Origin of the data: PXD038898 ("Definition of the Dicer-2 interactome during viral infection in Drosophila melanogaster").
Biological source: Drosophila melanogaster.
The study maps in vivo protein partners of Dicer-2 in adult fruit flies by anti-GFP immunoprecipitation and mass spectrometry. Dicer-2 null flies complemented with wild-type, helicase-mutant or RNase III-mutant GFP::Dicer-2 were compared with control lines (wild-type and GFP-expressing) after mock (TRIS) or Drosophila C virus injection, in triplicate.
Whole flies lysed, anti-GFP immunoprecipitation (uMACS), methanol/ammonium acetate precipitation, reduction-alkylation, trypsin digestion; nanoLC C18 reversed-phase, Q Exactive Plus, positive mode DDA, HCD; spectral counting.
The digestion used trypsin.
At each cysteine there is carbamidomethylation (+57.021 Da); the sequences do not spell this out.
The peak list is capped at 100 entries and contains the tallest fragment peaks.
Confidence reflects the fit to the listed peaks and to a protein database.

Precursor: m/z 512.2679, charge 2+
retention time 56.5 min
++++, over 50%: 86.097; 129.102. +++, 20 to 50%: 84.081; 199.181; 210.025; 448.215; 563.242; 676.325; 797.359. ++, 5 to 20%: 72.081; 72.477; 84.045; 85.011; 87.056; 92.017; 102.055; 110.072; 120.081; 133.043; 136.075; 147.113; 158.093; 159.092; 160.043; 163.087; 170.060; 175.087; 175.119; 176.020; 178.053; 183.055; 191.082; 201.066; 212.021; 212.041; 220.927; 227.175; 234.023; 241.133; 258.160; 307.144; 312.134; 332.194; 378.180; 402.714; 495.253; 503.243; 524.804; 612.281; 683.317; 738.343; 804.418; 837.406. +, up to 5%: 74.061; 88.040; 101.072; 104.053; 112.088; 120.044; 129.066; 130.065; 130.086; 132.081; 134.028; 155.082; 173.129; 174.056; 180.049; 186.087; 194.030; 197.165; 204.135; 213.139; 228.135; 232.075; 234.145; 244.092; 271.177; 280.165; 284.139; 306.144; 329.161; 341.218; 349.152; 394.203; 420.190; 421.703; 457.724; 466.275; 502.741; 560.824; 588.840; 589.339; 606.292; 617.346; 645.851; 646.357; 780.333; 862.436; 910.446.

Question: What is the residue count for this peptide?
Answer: The peptide is 9 residues long.

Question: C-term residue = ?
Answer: Lysine (K)

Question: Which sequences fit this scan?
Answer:
1) LLNAYAACK (prob. 99%)

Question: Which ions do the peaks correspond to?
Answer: 84.081 [imm K-NH3] | 86.097 [imm L/I] | 87.056 [imm N] | 129.102 [y1-H2O] | 130.086 [y1-NH3] | 133.043 [imm C(cam)] | 136.075 [imm Y] | 147.113 [y1] | 199.181 [a2] | 227.175 [b2] | 306.144 [AYA internal] | 307.144 [y2] | 341.218 [b3] | 349.152 [NAY internal] | 378.180 [y3] | 420.190 [NAYA internal] | 612.281 [y5] | 646.357 [b6] | 683.317 [y6] | 780.333 [y7-NH3] | 797.359 [y7] | 910.446 [y8]
Another precursor seems to contribute: WVDQYGAGK, 2+, precursor 512.25. Ions: 204.135 [y2] | 332.194 [y4] | 495.253 [y5] | 738.343 [y7] | 837.406 [y8]